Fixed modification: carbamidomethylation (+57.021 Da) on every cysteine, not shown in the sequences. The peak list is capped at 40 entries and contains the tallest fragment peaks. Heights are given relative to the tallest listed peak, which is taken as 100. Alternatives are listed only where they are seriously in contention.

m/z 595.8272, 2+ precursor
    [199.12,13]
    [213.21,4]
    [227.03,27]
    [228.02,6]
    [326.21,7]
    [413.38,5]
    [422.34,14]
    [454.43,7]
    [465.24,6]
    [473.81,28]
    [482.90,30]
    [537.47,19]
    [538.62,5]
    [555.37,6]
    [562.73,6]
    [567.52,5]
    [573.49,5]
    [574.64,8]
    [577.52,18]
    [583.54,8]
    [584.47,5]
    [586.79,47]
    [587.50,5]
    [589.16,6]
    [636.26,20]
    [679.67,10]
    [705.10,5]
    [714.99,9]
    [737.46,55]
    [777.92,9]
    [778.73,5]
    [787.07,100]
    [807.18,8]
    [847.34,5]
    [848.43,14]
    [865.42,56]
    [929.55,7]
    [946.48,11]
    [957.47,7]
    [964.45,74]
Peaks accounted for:
964.45  y9
865.42  y8
737.46  y7
586.79  prec-H2O 2+
482.90  y9 2+
473.81  y9-H2O 2+
227.03  b2
636.26  y6
537.47  b5-H2O or y5
422.34  y4
848.43  y8-NH3
199.12  a2
946.48  y9-H2O
929.55  a9
454.43  b4
326.21  b3
957.47  b9
555.37  b5
847.34  y8-H2O
Hits:
1) LLVQTVDGMSK, 0.99
Molecular formula: C51H91N13O17S | Mass error: +1.8 ppm | Share of listed intensity explained: 65% | Bonds covered: 6 of 10 | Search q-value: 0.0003 | Observed mass: 1189.640 Da | Order taken from the database: V6-D7, G8-M9, S10-K11

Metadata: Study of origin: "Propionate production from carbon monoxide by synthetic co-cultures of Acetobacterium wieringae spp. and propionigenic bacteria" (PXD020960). The study covers Acetobacterium wieringae and Anaerotignum neopropionicum DSM 3847. Digest: trypsin. Acquisition: CID on LTQ Orbitrap. Fragments were measured at unit resolution, so match them within 0.5 m/z.